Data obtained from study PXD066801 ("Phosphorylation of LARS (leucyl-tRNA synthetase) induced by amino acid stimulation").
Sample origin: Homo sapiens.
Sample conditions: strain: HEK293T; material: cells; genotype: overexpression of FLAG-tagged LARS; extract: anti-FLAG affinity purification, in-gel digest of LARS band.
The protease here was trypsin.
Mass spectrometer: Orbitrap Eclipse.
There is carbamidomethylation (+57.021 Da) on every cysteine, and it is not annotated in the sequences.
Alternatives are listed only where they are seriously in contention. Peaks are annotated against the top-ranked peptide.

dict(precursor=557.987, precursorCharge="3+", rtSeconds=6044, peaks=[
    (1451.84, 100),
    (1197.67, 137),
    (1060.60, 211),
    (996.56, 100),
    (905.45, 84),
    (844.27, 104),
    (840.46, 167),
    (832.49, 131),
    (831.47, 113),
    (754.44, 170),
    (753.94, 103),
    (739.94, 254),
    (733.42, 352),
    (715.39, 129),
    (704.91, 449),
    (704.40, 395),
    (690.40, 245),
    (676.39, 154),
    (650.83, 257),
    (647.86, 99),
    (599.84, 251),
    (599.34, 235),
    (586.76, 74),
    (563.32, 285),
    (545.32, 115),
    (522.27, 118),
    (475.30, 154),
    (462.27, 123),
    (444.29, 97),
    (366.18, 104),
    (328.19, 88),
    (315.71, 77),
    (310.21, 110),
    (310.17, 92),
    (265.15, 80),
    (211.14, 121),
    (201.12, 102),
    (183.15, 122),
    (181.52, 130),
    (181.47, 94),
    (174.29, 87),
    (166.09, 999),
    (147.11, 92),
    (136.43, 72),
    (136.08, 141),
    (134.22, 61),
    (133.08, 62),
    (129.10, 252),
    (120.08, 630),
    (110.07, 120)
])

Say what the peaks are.
166.09 y1 +F, 265.15 y2 +V, 475.30 y4 +PL, 840.46 y7 +EVH, 996.56 y9 +GV, 462.27 b4, 563.32 b5 +T, 676.39 b6 +L, 733.42 b7 +G, 832.49 b8 +V, 1060.60 b10 +EV, 1197.67 b11 +H, 599.34 b11^2, 647.86 b12^2 +P, 704.40 b13^2 +L, 753.94 b14^2 +V, 545.32 b5-H2O, 183.15 int(PL-CO), 211.14 int(PL), 310.21 int(PLV), 328.19 int(VEV), 366.18 int(EVH), 110.07 imm(H), 120.08 imm(F), 136.08 imm(Y), 599.84 b11^2 isotope, 704.91 b13^2 isotope, 754.44 b14^2 isotope

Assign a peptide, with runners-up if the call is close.
KYVATLGVEVHPLVF
Conf.: confident

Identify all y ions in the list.
y1, y2, y4, y7 and y9.